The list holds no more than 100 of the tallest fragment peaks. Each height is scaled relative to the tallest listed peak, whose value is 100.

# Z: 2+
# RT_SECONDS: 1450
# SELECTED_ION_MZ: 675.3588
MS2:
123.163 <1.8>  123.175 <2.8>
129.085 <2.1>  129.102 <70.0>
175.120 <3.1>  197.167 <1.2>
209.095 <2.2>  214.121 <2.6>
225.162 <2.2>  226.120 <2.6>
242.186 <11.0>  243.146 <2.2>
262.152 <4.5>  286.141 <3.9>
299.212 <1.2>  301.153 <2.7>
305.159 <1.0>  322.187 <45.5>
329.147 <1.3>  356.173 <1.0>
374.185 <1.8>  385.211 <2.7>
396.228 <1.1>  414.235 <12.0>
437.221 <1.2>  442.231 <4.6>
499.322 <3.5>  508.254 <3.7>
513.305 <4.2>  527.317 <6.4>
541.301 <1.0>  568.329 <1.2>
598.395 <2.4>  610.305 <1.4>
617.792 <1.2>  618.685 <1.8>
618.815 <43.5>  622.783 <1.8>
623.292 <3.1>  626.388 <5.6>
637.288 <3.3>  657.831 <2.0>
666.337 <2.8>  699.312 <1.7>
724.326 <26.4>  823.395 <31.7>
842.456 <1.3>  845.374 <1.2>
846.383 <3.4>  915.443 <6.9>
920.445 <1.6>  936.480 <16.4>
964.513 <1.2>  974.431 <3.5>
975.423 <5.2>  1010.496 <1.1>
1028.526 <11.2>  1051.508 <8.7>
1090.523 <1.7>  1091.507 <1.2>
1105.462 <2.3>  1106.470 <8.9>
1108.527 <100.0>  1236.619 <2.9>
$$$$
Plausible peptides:
1. IKGDIVSEADFR | 0.99
Modified residues: none; Formula: C59H96N16O20; Precursor error: +3.2 ppm; Explained intensity: 69%; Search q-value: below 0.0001; From protein: Integral membrane protein CcmA involved in cell shape determination (Celly_1385, F0RHU8); Species: Cellulophaga lytica; Observed mass: 1348.703 Da
Fragment ions:
175.120,y(1)+
322.187,y(2)+
508.254,y(4)+
637.288,y(5)+
724.326,y(6)+
823.395,y(7)+
936.480,y(8)+
1051.508,y(9)+
1108.527,y(10)+
1236.619,y(11)+
618.815,y(11)++
242.186,b(2)+
414.235,b(4)+
527.317,b(5)+
626.388,b(6)+
842.456,b(8)+
1028.526,b(10)+
305.159,y(2)-NH3+
1090.523,y(10)-H2O+
1091.507,y(10)-NH3+
610.305,y(11)-NH3++
225.162,b(2)-NH3+
396.228,b(4)-H2O+
499.322,a(5)+
598.395,a(6)+
286.141,internal-GDI
301.153,internal-KGD
385.211,internal-GDIV

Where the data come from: The study covers Cellulophaga lytica and Pseudosulfitobacter pseudonitzschiae. Sample details: material: cells from agar colonies; medium: RMAR agar (1.2% agar). The digest was prepared with trypsin. Instrument used: Orbitrap Exploris 480. Fragmentation used: HCD.